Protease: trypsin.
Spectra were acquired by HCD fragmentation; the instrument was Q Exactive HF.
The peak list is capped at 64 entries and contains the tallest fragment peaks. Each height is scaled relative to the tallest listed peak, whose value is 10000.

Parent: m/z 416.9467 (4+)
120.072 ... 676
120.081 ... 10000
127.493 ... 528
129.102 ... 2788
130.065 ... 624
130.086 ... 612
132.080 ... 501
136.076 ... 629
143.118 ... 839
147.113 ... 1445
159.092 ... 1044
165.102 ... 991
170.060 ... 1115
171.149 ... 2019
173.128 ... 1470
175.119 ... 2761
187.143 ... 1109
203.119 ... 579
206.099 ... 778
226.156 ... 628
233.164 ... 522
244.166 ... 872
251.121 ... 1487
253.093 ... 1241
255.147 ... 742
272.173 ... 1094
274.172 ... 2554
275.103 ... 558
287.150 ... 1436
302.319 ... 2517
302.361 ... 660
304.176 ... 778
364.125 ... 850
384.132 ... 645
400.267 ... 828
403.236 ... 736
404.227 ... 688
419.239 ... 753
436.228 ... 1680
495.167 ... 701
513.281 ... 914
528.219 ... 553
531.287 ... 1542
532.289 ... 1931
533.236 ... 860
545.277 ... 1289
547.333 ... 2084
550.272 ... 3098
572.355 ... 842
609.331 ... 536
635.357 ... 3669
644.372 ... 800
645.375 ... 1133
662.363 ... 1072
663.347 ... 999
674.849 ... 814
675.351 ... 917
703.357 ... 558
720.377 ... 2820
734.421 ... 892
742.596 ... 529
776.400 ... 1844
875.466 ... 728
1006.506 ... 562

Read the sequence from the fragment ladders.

The 4+ precursor ion, m/z 416.9467, has neutral mass 1663.758 Da.

y series, C-terminal end first, starting from the mass of water plus a proton (19.018):
y1 147.113: +128.095 = K
y2 244.166: +97.053 = P
y3 400.267: +156.101 = R
y4 547.333: +147.066 = F
y5 662.363: +115.030 = D
y6 776.400: +114.037 = N
y7 875.466: +99.066 = V
y8 1006.506: +131.040 = M
MH+ - last y ion: 658.26 = residues not identified by this step

These steps get as far as <gap 658.26>MVNDFRPK, leaving the gaps open.

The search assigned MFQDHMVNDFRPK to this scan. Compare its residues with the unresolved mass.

Gap 658.26 -> MFQDH (658.253)
Whole peptide: calculated 1663.760 Da, measured 1663.758.

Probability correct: 99%
Interpreted peaks:
  147.113 y1
  244.166 y2
  400.267 y3
  547.333 y4
  274.172 y4^2+
  662.363 y5
  776.400 y6
  875.466 y7
  1006.506 y8
  129.102 y1-H2O
  130.086 y1-NH3
  226.156 y2-H2O
  251.121 a2
  384.132 int. DHM
  528.219 int. FQDH
  120.081 F immonium